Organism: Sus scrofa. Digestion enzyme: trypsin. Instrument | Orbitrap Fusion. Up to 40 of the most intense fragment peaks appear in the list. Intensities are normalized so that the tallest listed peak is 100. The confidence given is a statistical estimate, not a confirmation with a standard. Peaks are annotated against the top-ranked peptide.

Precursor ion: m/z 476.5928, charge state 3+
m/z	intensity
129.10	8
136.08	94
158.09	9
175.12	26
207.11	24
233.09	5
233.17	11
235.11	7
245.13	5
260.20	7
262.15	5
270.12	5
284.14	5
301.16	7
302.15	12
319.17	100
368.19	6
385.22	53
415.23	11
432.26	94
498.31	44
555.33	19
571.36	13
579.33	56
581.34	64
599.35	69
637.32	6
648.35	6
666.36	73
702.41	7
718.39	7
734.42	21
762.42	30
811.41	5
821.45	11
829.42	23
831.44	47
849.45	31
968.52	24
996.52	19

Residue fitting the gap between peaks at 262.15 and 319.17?
The two peaks differ by 57.02; this matches glycine (G), residue mass 57.02.

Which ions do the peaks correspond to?
ion	m/z
y(1)	175.12
y(2)	262.15
y(3)	319.17
y(4)	432.26
y(5)	579.33
y(6)	666.36
y(7)	829.42
b(3)	385.22
b(4)	498.31
b(5)	599.35
b(6)	762.42
b(7)	849.45
b(8)	996.52
y(1)-NH3	158.09
y(2)-NH3	245.13
y(3)-H2O	301.16
y(3)-NH3	302.15
y(4)-NH3	415.23
y(6)-H2O	648.35
y(7)-H2O	811.41
b(3)-NH3	368.19
b(5)-H2O	581.34
b(7)-H2O	831.44
a(5)	571.36
a(6)	734.42
a(7)	821.45
a(8)	968.52
internal SF-CO	207.11
internal SF	235.11
Y immonium	136.08

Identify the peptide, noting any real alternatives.
RLDLTYSFLGSR (99%)